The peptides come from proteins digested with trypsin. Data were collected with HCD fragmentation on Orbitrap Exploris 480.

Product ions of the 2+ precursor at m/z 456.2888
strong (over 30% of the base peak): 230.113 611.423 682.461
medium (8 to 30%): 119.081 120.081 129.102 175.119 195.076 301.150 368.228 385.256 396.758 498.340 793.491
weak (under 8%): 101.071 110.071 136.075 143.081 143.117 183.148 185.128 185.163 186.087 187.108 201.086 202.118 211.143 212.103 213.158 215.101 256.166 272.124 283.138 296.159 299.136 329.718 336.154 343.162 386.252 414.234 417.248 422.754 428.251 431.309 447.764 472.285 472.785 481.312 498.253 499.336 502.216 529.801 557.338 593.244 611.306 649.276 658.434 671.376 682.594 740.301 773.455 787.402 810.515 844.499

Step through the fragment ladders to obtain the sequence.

Given a precursor m/z of 456.2888 and a charge of 2+, the neutral mass equals 910.563 Da.

From the C-terminus, the y series, with water plus one proton (19.018) as its origin:
y1 175.119: +156.101 = R
y3 385.256: +210.137 = perhaps L/I + P (order unknown)
y4 498.340: +113.084 = L/I
y5 611.423: +113.083 = L/I
y6 682.461: +71.038 = A
y7 810.515: +128.054 = Q
Step from the last y ion to MH+: 101.06 = T

For the b series, read from the N-terminus and start from a proton (1.007):
b2 230.113: +229.106 = perhaps Q + T (order unknown)
b3 301.150: +71.037 = A
b4 414.234: +113.084 = L/I

The steps fix TQALL(210.137 Da)R, where a mass stands for residues that they leave open. L stands for leucine or isoleucine, which have the same mass.

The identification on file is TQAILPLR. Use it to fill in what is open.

210.137: PL, 210.137 by calculation
The whole peptide comes to 910.560 Da, against 910.563 measured.

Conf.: 0.99
Fragment assignments: {"101.071": "imm Q", "175.119": "y1", "183.148": "int(LP-CO)", "185.128": "int(AI)", "202.118": "a2", "211.143": "int(LP)", "212.103": "b2-H2O", "230.113": "b2", "283.138": "b3-H2O", "301.150": "b3", "368.228": "y3-NH3", "385.256": "y3", "414.234": "b4", "481.312": "y4-NH3", "498.340": "y4", "611.423": "y5", "682.461": "y6", "793.491": "y7-NH3", "810.515": "y7"}